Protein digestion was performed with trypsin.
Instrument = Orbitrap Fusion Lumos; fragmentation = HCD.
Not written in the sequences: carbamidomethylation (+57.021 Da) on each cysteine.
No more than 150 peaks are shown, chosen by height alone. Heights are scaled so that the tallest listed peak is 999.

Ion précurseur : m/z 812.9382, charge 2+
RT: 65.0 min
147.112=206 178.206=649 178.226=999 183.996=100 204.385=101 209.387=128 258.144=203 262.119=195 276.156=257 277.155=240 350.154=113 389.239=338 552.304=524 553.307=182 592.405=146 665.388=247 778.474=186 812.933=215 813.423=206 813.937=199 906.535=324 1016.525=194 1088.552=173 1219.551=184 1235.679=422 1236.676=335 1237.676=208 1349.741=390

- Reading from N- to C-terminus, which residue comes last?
  Lysine [K].

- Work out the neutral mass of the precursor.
  Subtract 1.00728 from the m/z and multiply the result by 2: 1623.862 Da.

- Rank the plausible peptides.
  GAFNSK[+114.0429]QLLYLEK (99%)

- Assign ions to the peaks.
  147.11,y1
258.14,y2-H2O
262.12,internal-FN
276.16,y2
277.16,internal-LY
389.24,y3
552.30,y4
553.31,y4 13C
665.39,y5
778.47,y6
906.54,y7
1235.68,y9
1236.68,y9 13C
1237.68,y9 13C2
1349.74,b11

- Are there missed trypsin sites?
  Zero missed sites.

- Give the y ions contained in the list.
  y1, y2, y3, y4, y5, y6, y7 and y9.